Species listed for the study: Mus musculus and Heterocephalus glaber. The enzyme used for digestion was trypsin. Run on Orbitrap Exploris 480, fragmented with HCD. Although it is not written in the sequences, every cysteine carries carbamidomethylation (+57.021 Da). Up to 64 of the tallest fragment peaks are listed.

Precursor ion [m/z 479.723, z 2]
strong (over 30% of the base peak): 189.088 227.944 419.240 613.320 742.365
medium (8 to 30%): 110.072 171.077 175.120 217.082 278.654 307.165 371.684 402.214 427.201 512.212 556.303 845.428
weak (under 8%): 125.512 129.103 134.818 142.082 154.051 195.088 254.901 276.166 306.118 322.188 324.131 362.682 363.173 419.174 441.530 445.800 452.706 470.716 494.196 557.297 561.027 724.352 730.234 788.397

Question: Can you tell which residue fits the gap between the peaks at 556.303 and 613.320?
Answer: The difference is 57.017, which corresponds to glycine (G), residue mass 57.021.

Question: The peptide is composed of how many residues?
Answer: Number of residues: 8.

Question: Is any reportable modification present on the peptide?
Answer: No, there is none to report.

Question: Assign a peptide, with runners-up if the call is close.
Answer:
1) SEEGHPFR | 0.99

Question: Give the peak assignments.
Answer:
| m/z | ion |
|---|---|
| 110.072 | H immonium |
| 175.120 | y1 |
| 189.088 | a2 |
| 195.088 | GH internal |
| 217.082 | b2 |
| 278.654 | y4(2+) |
| 306.118 | EGH-H2O internal |
| 307.165 | y5(2+) |
| 322.188 | y2 |
| 324.131 | EGH internal |
| 362.682 | y6-H2O(2+) |
| 363.173 | y6-NH3(2+) |
| 371.684 | y6(2+) |
| 402.214 | y3-NH3 |
| 419.240 | y3 |
| 427.201 | y7-H2O(2+) |
| 470.716 | parent-H2O(2+) |
| 556.303 | y4 |
| 613.320 | y5 |
| 724.352 | y6-H2O |
| 742.365 | y6 |

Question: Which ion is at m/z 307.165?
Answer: The ion at m/z 307.165 is y5(2+), corresponding to the last 5 residues (GHPFR), charge 2+.

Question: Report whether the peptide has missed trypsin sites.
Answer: No site was missed.

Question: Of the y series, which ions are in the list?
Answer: y1, y2, y3, y4, y5 and y6.

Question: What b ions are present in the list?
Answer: b2.